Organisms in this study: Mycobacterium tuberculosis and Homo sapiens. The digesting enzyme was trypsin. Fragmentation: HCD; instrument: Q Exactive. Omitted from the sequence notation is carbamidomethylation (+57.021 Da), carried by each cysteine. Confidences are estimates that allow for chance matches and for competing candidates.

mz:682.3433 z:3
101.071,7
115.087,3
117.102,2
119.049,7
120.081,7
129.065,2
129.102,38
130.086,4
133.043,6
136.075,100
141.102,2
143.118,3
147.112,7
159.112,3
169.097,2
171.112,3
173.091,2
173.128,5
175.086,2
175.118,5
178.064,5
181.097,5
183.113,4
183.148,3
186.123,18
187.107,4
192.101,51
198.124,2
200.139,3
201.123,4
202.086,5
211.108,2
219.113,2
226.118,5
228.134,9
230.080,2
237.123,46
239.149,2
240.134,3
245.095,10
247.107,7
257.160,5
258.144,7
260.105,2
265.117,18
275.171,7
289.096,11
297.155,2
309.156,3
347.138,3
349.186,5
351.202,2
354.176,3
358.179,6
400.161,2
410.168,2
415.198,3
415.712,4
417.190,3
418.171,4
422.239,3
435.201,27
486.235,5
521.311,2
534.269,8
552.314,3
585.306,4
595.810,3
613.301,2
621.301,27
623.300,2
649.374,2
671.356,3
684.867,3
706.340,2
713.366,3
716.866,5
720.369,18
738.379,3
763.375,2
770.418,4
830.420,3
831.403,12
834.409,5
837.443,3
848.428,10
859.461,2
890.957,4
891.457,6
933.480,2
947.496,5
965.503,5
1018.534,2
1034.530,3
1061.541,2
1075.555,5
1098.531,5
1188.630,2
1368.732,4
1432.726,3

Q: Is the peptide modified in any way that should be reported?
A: Yes. Modification entry: oxidation on M7.

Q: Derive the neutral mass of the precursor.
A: Applying (m/z − 1.00728) × 3 yields 2044.008 Da.

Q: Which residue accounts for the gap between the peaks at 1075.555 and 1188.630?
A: The peaks are 113.075 apart, matching leucine or isoleucine (L/I) with residue mass 113.084.

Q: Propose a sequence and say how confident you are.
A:
#1 YTYGKPM[+15.9949]LGAVQVSVCQK (prob. 0.99)

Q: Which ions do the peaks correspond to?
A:
147.112	y1
275.171	y2
435.201	y3
534.269	y4
621.301	y5
720.369	y6
848.428	y7
947.496	y8
1018.534	y9
1075.555	y10
1188.630	y11
1432.726	y13
716.866	y13²⁺
890.957	y16²⁺
265.117	b2
613.301	b5
1098.531	b10
129.102	y1-H2O
130.086	y1-NH3
257.160	y2-H2O
258.144	y2-NH3
417.190	y3-H2O
418.171	y3-NH3
830.420	y7-H2O
831.403	y7-NH3
415.712	y7-H2O²⁺
1368.732	y13-CH4SO
684.867	y13-CH4SO²⁺
247.107	b2-H2O
410.168	b3-H2O
1034.530	b10-CH4SO
237.123	a2
585.306	a5
129.065	int GA
143.118	int LG-CO
159.112	int VS-CO
169.097	int VS-H2O
171.112	int LG
186.123	int GK
187.107	int VS
200.139	int VQ-CO
228.134	int VQ
245.095	int PM[+15.9949]
260.105	int VC
289.096	int CQ
347.138	int SVC
349.186	int YGK
358.179	int PM[+15.9949]L
415.198	int PM[+15.9949]LG
486.235	int PM[+15.9949]LGA
101.071	imm Q
133.043	imm C(cam)
136.075	imm Y
891.457	y16²⁺ M+1

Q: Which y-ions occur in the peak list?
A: y1, y2, y3, y4, y5, y6, y7, y8, y9, y10, y11, y13 and y16.

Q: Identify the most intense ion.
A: The signal at m/z 136.075 is annotated imm Y: the immonium ion of tyrosine.